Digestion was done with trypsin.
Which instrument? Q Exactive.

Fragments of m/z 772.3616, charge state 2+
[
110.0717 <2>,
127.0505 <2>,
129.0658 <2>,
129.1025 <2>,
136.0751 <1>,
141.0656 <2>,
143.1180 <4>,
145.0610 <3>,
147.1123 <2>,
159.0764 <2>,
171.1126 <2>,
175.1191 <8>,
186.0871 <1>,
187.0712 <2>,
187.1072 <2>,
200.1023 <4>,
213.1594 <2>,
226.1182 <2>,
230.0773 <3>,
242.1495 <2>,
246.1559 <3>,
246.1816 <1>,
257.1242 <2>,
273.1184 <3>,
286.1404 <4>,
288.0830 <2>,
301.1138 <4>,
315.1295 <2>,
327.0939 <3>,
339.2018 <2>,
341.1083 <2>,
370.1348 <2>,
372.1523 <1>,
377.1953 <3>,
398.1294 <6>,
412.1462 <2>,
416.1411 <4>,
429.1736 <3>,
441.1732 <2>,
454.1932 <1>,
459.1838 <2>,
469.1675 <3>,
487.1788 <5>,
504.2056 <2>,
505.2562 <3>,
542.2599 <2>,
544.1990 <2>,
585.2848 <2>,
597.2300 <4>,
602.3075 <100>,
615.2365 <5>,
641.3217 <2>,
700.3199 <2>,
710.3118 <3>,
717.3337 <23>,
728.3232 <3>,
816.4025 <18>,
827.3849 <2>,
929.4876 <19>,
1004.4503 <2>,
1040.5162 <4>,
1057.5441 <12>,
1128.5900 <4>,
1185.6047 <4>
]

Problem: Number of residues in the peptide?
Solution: Number of residues: 16.

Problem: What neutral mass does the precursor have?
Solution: Taking the proton mass 1.00728 off the m/z and then multiplying by 2 gives 1542.709 Da.

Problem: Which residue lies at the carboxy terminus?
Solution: R (arginine).

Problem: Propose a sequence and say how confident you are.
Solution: ADDGGAQLVDPGAMAR
P(correct): 0.99

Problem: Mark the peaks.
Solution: [(129.0658, "int GA"), (159.0764, "a2+"), (175.1191, "y1+"), (186.0871, "int GGA"), (187.0712, "b2+"), (200.1023, "int AQ"), (213.1594, "int LV"), (226.1182, "int PGA"), (230.0773, "int DGG"), (242.1495, "int QL"), (246.1559, "y2+"), (257.1242, "int GAQ"), (288.0830, "int DDG"), (301.1138, "int DGGA"), (341.1083, "b4-H2O+"), (377.1953, "y3+"), (398.1294, "b5-H2O+"), (416.1411, "b5+"), (459.1838, "a6+"), (469.1675, "b6-H2O+"), (487.1788, "b6+"), (505.2562, "y5+"), (585.2848, "y6-NH3+"), (597.2300, "b7-H2O+"), (602.3075, "y6+"), (615.2365, "b7+"), (710.3118, "b8-H2O+"), (717.3337, "y7+"), (728.3232, "b8+"), (816.4025, "y8+"), (827.3849, "b9+"), (929.4876, "y9+"), (1040.5162, "y10-NH3+"), (1057.5441, "y10+"), (1128.5900, "y11+"), (1185.6047, "y12+")]